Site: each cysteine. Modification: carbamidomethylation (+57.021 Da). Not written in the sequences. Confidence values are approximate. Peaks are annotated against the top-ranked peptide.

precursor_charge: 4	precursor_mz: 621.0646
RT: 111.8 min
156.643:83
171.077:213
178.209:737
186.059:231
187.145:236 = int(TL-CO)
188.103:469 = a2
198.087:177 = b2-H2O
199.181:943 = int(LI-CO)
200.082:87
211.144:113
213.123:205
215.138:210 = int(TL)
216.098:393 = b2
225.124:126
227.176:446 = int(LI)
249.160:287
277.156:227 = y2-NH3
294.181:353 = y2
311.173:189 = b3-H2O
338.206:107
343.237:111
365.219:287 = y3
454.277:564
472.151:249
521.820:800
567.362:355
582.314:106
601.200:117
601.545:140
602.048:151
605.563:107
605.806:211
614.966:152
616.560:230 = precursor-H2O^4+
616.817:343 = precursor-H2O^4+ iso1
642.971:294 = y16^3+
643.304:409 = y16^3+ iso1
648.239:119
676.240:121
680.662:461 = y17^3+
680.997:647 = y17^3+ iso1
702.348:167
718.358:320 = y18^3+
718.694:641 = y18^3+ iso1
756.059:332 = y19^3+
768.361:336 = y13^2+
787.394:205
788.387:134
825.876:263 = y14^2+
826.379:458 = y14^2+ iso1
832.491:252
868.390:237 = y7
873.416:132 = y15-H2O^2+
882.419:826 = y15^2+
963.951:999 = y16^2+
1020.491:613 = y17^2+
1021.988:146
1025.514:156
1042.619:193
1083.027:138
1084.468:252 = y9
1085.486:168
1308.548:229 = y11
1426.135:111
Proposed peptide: NTLIIYLDKVSHSEDDCIAFK [confident]
Mods: only the fixed ones
Elemental formula: C110H173N27O36S
Calculated mass: 2480.2257 Da
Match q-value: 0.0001
Neutral mass: 2480.229 Da
Residues whose order the peaks leave open: N1-T2, K9-V10, S11-H12, S13-E14, D15-I18, F20-K21

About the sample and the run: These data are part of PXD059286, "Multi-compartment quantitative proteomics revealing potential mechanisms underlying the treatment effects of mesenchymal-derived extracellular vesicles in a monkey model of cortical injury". The specimen is from Macaca mulatta. Conditions of this sample: material: depleted plasma; health: cortical injury of primary motor cortex; time: 14 days after injury (before second infusion). Enzyme: trypsin. Mass spectrometer Orbitrap Fusion Lumos, fragmentation HCD.